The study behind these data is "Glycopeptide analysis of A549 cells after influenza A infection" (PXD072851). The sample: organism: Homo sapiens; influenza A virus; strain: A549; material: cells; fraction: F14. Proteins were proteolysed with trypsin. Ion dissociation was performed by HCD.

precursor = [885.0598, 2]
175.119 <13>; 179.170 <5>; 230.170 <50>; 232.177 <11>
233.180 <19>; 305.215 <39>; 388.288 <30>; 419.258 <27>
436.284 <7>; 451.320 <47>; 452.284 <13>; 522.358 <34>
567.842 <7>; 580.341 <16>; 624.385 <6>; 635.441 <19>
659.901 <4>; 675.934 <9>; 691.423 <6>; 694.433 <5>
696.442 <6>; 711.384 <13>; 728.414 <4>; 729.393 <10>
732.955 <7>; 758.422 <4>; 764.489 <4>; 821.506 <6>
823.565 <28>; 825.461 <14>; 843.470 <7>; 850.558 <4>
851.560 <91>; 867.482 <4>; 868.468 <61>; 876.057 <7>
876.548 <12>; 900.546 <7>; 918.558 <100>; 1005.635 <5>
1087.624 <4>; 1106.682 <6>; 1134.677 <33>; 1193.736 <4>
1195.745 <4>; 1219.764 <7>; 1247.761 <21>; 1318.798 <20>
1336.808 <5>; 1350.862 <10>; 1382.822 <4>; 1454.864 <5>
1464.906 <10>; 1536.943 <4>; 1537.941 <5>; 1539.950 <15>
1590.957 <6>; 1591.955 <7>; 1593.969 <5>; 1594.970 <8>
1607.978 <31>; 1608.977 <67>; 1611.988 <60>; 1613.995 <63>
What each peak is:
451.320	y1 +K[TMTpro]
522.358	y2 +A
635.441	y3 +I
764.489	y4 +E
821.506	y5 +G
918.558	y6 +P
1350.862	y7 +K[TMTpro]
675.934	y7++
419.258	b1 +[TMTpro]-N
851.560	b2 +K[TMTpro]
1005.635	b4 +PG
1134.677	b5 +E
567.842	b5++
1247.761	b6 +I
624.385	b6++
1318.798	b7 +A
659.901	b7++
900.546	y6-H2O
823.565	a2
1106.682	a5
1219.764	a6
876.057	p-H2O++
876.548	p-NH3++
305.215	whole tag
Likeliest peptide: [TMTpro]-NK[TMTpro]PGEIAK[TMTpro] (99%)
Modifications: a TMTpro tag on the N-terminus, a TMTpro tag on K2 and a TMTpro tag on K8
Molecular formula: C61[13C]21H140N14[15N]6O21
Matched intensity: 47%
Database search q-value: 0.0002
Protein: Serine/threonine-protein kinase VRK1 (VRK1, Q99986)
Taxon: Homo sapiens
Residues the ladder does not order: none